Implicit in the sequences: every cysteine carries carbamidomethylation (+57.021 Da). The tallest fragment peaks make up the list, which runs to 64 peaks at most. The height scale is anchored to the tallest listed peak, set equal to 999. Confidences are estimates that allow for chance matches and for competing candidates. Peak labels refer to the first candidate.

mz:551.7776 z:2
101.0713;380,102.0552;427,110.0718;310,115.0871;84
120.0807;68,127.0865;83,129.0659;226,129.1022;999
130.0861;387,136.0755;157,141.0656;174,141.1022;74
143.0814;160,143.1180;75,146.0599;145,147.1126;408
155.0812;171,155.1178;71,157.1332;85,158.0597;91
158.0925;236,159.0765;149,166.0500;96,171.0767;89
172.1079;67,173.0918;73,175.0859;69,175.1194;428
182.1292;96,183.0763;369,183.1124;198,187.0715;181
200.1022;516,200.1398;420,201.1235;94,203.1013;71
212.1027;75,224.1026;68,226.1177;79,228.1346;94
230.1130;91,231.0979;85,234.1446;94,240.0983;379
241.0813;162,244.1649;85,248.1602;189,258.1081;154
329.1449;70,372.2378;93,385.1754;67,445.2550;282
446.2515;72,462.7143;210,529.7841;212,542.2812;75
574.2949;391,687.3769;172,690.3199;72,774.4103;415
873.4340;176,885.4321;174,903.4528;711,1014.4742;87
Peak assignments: 175.1194 -> y1, 445.2550 -> y4, 574.2949 -> y5, 687.3769 -> y6, 774.4103 -> y7, 903.4528 -> y8, 200.1022 -> b2, 329.1449 -> b3, 158.0925 -> y1-NH3, 885.4321 -> y8-H2O, 1014.4742 -> y9-NH3, 183.0763 -> b2-NH3, 172.1079 -> a2, 101.0713 -> imm Q, 102.0552 -> imm E
Top hit: AQESLEAAQR, 99%
Mods: none
Calculated mass: 1101.5415 Da
Error: -0.7 ppm
Explained intensity: 38%
Cleavages seen: 6 of 9
Source protein: Uncharacterized protein (D9Q98_003009, A0A9D4TVT0)
Protein positions: 18-27
Taxon: Chlorella vulgaris

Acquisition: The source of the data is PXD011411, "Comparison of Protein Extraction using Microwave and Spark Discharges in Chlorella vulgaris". The sample derives from Chlorella vulgaris. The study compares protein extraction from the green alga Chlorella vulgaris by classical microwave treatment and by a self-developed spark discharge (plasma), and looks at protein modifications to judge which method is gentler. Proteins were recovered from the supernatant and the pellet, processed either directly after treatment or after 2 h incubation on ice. The sample: material: whole cells; treatment: spark discharge; extract: pellet; time: directly processed. For digestion, trypsin was used. Instrument and fragmentation method: Q Exactive, HCD.